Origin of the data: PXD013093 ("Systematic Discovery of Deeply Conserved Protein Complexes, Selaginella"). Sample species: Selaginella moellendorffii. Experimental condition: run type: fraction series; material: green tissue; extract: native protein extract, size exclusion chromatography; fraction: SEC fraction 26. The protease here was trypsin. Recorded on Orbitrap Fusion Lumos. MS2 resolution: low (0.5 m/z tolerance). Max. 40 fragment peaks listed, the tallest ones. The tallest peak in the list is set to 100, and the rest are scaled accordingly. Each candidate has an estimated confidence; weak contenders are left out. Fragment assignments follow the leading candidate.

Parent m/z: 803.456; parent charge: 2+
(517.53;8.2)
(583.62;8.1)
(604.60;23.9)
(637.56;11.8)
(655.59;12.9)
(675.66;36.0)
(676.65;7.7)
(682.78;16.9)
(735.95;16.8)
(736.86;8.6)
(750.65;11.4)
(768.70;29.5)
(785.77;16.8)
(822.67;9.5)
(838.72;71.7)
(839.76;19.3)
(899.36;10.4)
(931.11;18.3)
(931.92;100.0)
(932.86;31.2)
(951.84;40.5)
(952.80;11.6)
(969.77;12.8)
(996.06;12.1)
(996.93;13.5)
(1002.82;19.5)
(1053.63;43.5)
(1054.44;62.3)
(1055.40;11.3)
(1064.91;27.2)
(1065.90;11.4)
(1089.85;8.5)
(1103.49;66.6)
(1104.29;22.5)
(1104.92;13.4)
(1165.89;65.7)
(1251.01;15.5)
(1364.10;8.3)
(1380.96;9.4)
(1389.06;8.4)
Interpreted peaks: 517.53 -> y5, 604.60 -> y6, 675.66 -> y7, 838.72 -> y8, 951.84 -> y9, 1064.91 -> y10, 1251.01 -> y12, 1364.10 -> y13, 682.78 -> y13(2+), 655.59 -> b6, 768.70 -> b7, 931.92 -> b8, 1002.82 -> b9, 1089.85 -> b10, 1389.06 -> b13, 637.56 -> b6-H2O, 750.65 -> b7-H2O, 676.65 -> y7 M+1, 839.76 -> y8 M+1, 932.86 -> b8 M+1, 952.80 -> y9 M+1, 1065.90 -> y10 M+1
Best hit: EILGELLYASTVVAK
Probability: 99%
Elemental formula: C74H124N16O23; Bond coverage: 9 of 14; Precursor neutral mass: 1604.897 Da